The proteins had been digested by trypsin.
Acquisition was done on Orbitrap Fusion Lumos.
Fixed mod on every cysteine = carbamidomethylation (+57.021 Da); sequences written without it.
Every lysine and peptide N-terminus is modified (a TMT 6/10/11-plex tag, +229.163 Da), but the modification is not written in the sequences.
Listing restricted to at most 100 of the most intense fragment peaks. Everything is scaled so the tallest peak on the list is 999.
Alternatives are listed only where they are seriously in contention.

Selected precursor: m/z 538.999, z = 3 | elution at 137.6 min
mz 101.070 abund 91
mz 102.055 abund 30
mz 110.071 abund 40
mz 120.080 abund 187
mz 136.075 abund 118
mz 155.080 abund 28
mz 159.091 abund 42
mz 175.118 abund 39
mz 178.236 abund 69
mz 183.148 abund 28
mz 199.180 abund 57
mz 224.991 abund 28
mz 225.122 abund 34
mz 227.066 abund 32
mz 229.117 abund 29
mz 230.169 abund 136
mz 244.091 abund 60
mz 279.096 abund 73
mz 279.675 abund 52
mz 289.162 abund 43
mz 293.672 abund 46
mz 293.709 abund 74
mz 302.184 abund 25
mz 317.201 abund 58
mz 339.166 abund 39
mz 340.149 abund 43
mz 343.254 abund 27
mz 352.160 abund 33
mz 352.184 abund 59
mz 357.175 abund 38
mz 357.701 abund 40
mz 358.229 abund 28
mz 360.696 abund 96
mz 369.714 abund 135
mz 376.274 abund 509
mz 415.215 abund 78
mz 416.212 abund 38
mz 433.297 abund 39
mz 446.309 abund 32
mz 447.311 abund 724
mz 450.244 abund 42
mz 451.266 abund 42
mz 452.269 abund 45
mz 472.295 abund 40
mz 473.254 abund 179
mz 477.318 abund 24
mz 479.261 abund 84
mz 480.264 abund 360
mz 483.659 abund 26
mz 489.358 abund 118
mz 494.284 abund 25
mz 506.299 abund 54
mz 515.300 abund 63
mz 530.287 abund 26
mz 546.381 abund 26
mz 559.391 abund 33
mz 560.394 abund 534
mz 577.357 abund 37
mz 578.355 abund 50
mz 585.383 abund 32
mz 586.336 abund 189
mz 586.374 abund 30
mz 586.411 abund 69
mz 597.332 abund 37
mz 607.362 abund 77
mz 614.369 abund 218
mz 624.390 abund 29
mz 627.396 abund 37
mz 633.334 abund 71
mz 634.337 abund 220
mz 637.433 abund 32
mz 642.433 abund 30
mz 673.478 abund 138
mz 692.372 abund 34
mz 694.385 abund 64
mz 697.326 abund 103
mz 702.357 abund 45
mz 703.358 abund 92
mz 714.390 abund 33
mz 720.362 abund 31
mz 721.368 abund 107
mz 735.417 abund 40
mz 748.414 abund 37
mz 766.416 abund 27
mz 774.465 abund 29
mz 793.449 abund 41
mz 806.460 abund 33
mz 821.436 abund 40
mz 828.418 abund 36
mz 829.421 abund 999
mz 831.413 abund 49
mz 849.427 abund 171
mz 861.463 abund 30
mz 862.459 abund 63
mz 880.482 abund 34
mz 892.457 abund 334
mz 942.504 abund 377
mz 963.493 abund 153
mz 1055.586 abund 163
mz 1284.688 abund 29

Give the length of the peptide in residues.
Length: 10 residues.

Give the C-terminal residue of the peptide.
Lysine [K].

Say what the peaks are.
ion	m/z
y1	376.27
y2	447.31
y3	560.39
y4	673.48
b1	358.23
b2	473.25
b3	586.34
b4	714.39
b5	829.42
b6	942.50
b7	1055.59
int. DL	229.12
int. QD	244.09
int. DLQ	357.18
imm Q	101.07
cleaved tag	230.17

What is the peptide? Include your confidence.
  QDLQDLLIAK (confidence 0.99)

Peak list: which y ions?
y1, y2, y3 and y4.

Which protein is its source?
Myosin tail domain-containing protein (CGNL1, A0ABI7Y6B5), residues 729 to 738.

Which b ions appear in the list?
b1, b2, b3, b4, b5, b6 and b7.